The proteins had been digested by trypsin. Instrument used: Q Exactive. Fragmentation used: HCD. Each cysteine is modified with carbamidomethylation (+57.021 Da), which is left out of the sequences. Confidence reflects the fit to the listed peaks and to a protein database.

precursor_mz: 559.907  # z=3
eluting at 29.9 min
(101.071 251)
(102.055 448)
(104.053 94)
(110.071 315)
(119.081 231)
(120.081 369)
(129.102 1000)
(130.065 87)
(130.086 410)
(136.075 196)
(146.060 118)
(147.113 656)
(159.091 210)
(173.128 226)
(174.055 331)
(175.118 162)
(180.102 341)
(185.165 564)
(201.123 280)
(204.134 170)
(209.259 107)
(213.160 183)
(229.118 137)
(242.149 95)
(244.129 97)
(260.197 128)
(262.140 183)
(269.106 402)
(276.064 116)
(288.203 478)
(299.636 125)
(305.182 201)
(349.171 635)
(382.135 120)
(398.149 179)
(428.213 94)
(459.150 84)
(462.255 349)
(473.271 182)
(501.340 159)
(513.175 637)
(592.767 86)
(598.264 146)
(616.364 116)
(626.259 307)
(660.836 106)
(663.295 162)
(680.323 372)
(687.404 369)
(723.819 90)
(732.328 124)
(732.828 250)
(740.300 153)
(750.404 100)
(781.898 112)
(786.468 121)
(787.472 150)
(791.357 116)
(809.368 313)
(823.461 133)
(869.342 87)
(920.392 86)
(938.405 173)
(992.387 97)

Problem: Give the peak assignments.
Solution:
mz,ion
102.055,immonium E
104.053,immonium M
110.071,immonium H
129.102,y1-H2O
130.086,y1-NH3
147.113,y1
159.091,immonium W
244.129,y2-H2O
262.140,y2
269.106,b2
349.171,y3
382.135,internal HED
398.149,b3
462.255,y4
513.175,b4
598.264,a5
626.259,b5
663.295,y5-NH3
680.323,y5
740.300,b6
791.357,y6-H2O
809.368,y6
869.342,b7
920.392,y7-H2O
938.405,y7

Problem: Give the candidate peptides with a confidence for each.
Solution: MHEDINEEW(diox)ISDK
Match probability: 90%